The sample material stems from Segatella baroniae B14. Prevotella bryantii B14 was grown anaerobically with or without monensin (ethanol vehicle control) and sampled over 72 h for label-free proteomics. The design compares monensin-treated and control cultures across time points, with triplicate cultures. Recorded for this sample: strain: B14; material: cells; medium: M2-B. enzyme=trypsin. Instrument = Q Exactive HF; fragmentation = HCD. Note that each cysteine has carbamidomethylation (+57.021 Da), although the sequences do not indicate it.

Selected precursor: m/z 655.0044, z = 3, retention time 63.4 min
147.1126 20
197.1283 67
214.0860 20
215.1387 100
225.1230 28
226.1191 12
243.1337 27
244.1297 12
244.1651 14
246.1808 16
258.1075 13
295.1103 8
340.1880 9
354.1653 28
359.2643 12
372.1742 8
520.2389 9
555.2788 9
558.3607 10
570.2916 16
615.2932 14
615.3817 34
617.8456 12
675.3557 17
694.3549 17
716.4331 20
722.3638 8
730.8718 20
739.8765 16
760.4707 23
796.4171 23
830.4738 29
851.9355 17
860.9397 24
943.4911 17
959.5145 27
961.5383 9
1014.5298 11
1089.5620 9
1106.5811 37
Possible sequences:
  EIELEDKFENTGAQLVK (99%)
Modifications: none; Calculated monoisotopic mass: 1961.9946 Da; Error: -1.6 ppm; Share of listed intensity explained: 71%; Bond coverage: 15 of 16; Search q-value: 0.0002; From protein: Chaperonin GroEL (groL, D8DZI6); Species: Segatella baroniae; Observed mass: 1961.991 Da; Residues the ladder does not order: E1-I2
Fragment ions:
215.1387: a2+
1106.5811: y10+
615.3817: y6+
830.4738: y8+
225.1230: b2-H2O+
354.1653: b3-H2O+
959.5145: y9+
243.1337: b2+
860.9397: y15++
796.4171: y14++
716.4331: y7+
147.1126: y1+
730.8718: y13-H2O++
851.9355: y15-H2O++
675.3557: y12++
739.8765: y13++
246.1808: y2+
615.2932: b10-H2O++
244.1651: y4++
617.8456: y11++
244.1297: int(DK)
359.2643: y3+
558.3607: y5+
520.2389: int(EDKF)
1089.5620: y10-NH3+
372.1742: b3+